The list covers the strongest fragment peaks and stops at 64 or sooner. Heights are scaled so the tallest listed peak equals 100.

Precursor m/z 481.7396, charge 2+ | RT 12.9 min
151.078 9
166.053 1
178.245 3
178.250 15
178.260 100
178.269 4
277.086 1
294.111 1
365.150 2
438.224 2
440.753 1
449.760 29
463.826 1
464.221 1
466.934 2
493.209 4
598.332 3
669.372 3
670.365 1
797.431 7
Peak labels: 166.053 [y1], 277.086 [y2-NH3], 294.111 [y2], 365.150 [y3], 493.209 [y4], 598.332 [b6], 669.372 [b7], 797.431 [b8]
Match: KANGVQAQM[Oxidation] (confidence 90%)
PTMs: oxidation on M9
Elemental formula: C38H67N13O14S
Calculated monoisotopic mass: 961.4651 Da
Error: -0.5 ppm
Explained intensity: 11%
Backbone bonds with an ion: 4 of 8
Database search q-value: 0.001
Protein match: RNA-binding motif, single-stranded-interacting protein 3 (RBMS3, Q6XE24)
Location: 123-131
Species: Homo sapiens
Residues the ladder does not order: K1-V5

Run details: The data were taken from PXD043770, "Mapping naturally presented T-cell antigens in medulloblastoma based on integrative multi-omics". Sampled organism(s): Homo sapiens. Sample conditions: material: brain tumor tissue; clinical group: medulloblastoma; extract: HLA class I immunoprecipitation (W6/32). Keep in mind that nobody digested this sample with a protease before measuring it. MS instrument: Orbitrap Fusion Lumos | fragmentation: CID.